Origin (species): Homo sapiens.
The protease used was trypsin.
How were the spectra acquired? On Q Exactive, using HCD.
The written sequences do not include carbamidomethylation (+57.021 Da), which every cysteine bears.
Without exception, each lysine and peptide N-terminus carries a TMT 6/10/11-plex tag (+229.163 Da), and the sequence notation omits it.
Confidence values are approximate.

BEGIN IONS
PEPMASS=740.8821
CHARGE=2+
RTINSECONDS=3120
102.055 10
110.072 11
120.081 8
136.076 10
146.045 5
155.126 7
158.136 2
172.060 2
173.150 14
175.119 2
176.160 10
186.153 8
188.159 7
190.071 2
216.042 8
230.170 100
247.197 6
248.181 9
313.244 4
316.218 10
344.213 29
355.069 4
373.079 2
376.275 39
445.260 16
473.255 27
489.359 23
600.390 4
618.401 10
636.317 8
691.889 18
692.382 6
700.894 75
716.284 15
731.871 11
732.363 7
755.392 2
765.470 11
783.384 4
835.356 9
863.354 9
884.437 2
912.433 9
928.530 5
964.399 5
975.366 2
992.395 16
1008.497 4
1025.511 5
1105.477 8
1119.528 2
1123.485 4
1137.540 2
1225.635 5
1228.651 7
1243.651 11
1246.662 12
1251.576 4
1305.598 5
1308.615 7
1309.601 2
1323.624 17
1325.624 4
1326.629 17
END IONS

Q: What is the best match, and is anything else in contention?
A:
* NEY(+79.97)FELK (prob. 99%)

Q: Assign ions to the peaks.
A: 102.055 -> E immonium, 120.081 -> F immonium, 136.076 -> Y immonium, 216.042 -> Y(ph) immonium, 230.170 -> whole tag, 316.218 -> a1, 344.213 -> b1, 376.275 -> y1, 445.260 -> a2, 473.255 -> b2, 489.359 -> y2, 600.390 -> y3-H2O, 618.401 -> y3, 691.889 -> p-H3PO4(2+), 716.284 -> b3, 731.871 -> p-H2O(2+), 732.363 -> p-NH3(2+), 765.470 -> y4, 835.356 -> a4, 863.354 -> b4, 964.399 -> a5, 975.366 -> b5-NH3, 992.395 -> b5, 1008.497 -> y5, 1105.477 -> b6, 1119.528 -> y6-H2O, 1137.540 -> y6

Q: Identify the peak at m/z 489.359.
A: Ion: y2. m/z: 489.359. Corresponds to the last 2 residues (LK), charge 1+.

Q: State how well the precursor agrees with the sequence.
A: The m/z calculates to 740.8781, so the error is +5.4 ppm.